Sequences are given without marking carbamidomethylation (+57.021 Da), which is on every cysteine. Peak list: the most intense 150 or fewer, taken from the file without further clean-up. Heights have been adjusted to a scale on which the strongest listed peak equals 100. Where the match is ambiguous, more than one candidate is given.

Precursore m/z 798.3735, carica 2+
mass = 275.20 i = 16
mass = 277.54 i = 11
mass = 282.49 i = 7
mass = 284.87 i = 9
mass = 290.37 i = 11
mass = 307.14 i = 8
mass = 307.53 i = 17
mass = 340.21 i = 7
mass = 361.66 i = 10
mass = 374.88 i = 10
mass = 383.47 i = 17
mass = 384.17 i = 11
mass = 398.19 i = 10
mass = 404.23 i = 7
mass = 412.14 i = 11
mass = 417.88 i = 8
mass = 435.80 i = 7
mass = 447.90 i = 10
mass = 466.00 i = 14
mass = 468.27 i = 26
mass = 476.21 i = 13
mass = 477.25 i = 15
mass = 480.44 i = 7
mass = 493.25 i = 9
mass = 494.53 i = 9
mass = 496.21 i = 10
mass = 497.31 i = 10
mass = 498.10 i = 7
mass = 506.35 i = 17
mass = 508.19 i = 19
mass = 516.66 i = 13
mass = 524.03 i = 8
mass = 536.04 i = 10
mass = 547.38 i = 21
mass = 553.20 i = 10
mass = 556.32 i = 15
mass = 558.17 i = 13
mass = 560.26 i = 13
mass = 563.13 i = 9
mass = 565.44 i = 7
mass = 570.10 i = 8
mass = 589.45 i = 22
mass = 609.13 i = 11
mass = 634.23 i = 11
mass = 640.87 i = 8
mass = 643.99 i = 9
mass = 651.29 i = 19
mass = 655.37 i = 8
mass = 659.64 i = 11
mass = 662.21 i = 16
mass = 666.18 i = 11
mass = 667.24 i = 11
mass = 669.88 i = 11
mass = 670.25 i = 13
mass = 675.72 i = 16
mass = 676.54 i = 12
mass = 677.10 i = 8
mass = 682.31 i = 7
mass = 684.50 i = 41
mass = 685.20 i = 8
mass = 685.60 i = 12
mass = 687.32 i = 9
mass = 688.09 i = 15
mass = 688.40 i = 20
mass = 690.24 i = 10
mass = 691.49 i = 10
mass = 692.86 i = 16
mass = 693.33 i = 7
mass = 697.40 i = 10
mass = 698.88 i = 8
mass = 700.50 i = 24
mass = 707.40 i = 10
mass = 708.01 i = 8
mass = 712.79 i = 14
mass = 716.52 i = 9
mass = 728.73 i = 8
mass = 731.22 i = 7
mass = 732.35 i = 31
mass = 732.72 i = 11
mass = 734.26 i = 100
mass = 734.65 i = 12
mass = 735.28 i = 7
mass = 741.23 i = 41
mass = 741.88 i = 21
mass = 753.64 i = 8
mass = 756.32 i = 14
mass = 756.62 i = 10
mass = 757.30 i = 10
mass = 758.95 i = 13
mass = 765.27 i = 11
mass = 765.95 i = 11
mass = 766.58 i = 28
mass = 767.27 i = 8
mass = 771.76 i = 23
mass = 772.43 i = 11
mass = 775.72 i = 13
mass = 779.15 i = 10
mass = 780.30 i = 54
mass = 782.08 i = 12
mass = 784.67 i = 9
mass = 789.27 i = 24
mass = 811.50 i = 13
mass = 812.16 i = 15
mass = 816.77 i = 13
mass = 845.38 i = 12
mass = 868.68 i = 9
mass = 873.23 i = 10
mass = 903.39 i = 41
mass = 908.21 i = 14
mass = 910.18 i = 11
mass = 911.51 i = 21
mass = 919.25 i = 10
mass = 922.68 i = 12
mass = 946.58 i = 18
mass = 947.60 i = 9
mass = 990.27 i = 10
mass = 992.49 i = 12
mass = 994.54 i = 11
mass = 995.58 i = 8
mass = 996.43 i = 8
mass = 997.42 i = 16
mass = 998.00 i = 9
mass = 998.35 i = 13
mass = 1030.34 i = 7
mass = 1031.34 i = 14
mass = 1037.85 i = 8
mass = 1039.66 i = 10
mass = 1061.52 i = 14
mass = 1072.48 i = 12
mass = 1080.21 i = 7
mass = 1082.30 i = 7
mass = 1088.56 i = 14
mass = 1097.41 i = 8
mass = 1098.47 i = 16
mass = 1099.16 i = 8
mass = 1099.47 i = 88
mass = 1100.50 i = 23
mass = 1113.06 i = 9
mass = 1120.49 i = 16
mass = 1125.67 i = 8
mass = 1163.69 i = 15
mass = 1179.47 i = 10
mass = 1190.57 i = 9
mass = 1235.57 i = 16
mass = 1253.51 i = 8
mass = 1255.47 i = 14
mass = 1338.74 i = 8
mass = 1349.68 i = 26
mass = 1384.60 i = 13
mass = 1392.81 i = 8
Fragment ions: 275.20 [y3] | 404.23 [y4] | 508.19 [b4] | 565.44 [b5] | 688.40 [y7] | 693.33 [b6] | 780.30 [b7] | 903.39 [y9] | 1061.52 [b10-NH3] | 1088.56 [y11] | 1235.57 [y12] | 1349.68 [y13]
Best match: VM(+15.99)NFGQSQVANEAGK - 99%
Molecular formula: C66H106N20O24S
Precursor mass error: -5.3 ppm
Matched intensity: 11%
Bonds covered: 9 of 14
Protein: Uncharacterized protein (AB1Y20_004048, A0AB34J6B8)

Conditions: The origin of the sample is Prymnesium parvum. Proteolysis: trypsin. Run on Orbitrap Fusion, fragmented with CID. Fragment m/z values are accurate only to about 0.5.